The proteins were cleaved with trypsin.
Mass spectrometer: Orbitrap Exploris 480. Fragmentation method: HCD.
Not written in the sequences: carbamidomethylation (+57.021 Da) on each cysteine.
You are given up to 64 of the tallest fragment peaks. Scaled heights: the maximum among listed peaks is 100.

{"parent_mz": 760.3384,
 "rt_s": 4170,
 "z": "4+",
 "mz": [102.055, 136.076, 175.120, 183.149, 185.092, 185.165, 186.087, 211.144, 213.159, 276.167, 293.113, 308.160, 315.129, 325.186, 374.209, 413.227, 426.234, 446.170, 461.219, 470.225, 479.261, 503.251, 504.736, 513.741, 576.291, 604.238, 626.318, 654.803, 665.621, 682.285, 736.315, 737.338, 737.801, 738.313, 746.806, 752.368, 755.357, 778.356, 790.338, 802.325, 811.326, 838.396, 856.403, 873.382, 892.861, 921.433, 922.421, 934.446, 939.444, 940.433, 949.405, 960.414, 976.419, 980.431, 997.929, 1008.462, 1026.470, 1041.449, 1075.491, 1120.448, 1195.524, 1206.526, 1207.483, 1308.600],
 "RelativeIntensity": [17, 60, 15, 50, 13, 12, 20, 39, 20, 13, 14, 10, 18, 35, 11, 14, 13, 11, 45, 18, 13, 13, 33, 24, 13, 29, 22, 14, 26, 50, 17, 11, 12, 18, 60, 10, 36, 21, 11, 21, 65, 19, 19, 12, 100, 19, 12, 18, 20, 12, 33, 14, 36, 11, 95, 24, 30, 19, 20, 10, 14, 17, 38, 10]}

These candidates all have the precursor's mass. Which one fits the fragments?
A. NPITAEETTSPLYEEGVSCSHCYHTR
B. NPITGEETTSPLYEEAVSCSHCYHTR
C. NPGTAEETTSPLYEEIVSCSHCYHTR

A
b and y ions matched to peaks: 23 for A, 12 for B and 10 for C.

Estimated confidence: 90%
Lower-ranked matches: PNITAEETTSPLYEEGVSCSHCYHTR, probability 5%
Marked peaks under the best match: immonium E 102.055, immonium Y 136.076, y1 175.120, internal PI-CO 183.149, internal SP 185.092, internal PI 211.144, y2 276.167, internal YE 293.113, b3-NH3 308.160, b3 325.186, internal PLY 374.209, y3 413.227, b4 426.234, b5-H2O 479.261, internal PLYE 503.251, y4 576.291, y9^2 604.238, b6 626.318, y16^3 665.621, y11^2 682.285, y5 736.315, b7-H2O 737.338, y12-H2O^2 737.801, y12^2 746.806, b7 755.357, y13-H2O^2 802.325, y13^2 811.326, b8-H2O 838.396, b8 856.403, y6 873.382, y14^2 892.861, b9-H2O 939.444, b9-NH3 940.433, y15^2 949.405, y7 960.414, y16^2 997.929, b10-H2O 1026.470, y17^2 1041.449, y8 1120.448, y9 1207.483
Apparently also in the isolation window: NAEMVWCQEEPK (2+, m/z 760.83): b2 186.087, b3 315.129, b4 446.170, y6 790.338, y7 976.419, y8 1075.491, y9 1206.526